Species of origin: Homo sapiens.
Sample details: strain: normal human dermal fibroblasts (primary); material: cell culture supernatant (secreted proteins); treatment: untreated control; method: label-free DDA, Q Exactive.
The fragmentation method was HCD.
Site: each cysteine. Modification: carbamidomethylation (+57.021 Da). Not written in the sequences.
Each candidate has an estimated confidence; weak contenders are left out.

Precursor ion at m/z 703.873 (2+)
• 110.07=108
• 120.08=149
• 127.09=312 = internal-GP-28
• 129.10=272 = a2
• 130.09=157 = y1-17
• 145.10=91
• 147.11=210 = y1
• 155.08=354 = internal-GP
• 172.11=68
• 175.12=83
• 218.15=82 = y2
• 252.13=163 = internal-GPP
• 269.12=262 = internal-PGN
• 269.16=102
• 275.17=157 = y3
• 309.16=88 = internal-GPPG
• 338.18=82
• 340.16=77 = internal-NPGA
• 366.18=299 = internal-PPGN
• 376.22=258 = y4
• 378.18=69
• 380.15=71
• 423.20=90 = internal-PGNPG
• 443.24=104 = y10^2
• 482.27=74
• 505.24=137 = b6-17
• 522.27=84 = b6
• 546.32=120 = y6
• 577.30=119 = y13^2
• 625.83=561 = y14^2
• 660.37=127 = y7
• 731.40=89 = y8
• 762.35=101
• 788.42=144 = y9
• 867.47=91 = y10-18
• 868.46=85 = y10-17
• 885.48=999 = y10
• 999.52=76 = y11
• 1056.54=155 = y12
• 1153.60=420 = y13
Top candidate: VGPPGNPGANGLTGAK [high]
Molecular formula: C60H99N19O20 | Calculated mass: 1405.7314 Da | Explained intensity: 86% | Protein match: Collagen alpha-2(I) chain (COL1A2, P08123) | Position in protein: 294-309 | Taxon: Homo sapiens | Measured neutral mass: 1405.731 Da | Order not fixed by the main ion series: V1-G2, G11-L12